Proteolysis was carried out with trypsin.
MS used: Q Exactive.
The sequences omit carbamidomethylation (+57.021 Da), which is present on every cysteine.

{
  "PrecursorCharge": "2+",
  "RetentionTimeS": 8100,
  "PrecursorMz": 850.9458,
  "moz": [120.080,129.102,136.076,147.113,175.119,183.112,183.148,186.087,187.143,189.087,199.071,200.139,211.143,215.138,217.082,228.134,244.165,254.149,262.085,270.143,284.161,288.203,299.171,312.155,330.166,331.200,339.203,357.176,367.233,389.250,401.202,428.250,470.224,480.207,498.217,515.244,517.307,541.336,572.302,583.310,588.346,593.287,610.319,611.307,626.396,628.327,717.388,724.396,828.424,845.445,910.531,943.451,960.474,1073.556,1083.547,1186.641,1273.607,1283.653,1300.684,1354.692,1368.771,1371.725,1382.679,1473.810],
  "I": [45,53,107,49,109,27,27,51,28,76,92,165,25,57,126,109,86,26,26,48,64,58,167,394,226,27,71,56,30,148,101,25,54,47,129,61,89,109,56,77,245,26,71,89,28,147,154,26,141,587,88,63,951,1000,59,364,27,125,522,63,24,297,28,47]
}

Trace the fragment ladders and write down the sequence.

Precursor m/z = 850.9458, charge = 2+, neutral mass = 1699.877 Da.

y ladder from the C-terminus, baseline water + proton = 19.018:
y1 175.119: +156.101 = R
y2 288.203: +113.084 = L/I
y3 389.250: +101.047 = T
y4 517.307: +128.057 = Q
y5 588.346: +71.039 = A
y6 717.388: +129.042 = E
y7 845.445: +128.057 = Q
y8 960.474: +115.029 = D
y9 1073.556: +113.082 = L/I
y10 1186.641: +113.085 = L/I
y11 1300.684: +114.043 = N
y12 1371.725: +71.041 = A
Remainder from the last y ion to MH+: 329.16 = residues left unassigned

b series | from N-terminus | start H+ (1.007):
b2 217.082: +216.075 = possibly D + T, or E + S (order not shown)
b3 330.166: +113.084 = L/I
b4 401.202: +71.036 = A
b5 515.244: +114.042 = N
b6 628.327: +113.083 = L/I

Together the steps give <gap 216.075>LANLLDQEAQTLR, with each open stretch written as its mass. L = Leu or Ile.

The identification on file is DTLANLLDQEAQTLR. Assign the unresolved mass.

DT weighs 216.075, for the gap of 216.075.
The peptide's calculated mass is 1699.874 Da.

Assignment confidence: 0.99
Annotated peaks: 1073.556 -> y9; 960.474 -> y8; 845.445 -> y7; 1300.684 -> y11; 312.155 -> b3-H2O; 1186.641 -> y10; 1371.725 -> y12; 588.346 -> y5; 330.166 -> b3; 299.171 -> int(LAN); 200.139 -> int(NL-CO); 717.388 -> y6; 389.250 -> y3; 628.327 -> b6; 828.424 -> y7-NH3; 498.217 -> b5-NH3; 217.082 -> b2; 1283.653 -> y11-NH3; 175.119 -> y1; 228.134 -> int(NL); 401.202 -> b4; 199.071 -> b2-H2O; 611.307 -> b6-NH3; 517.307 -> y4; 189.087 -> a2; 610.319 -> b6-H2O; 943.451 -> y8-NH3; 1354.692 -> y12-NH3; 515.244 -> b5; 288.203 -> y2; 215.138 -> int(TL); 357.176 -> int(LDQ); 186.087 -> int(AN); 187.143 -> int(TL-CO)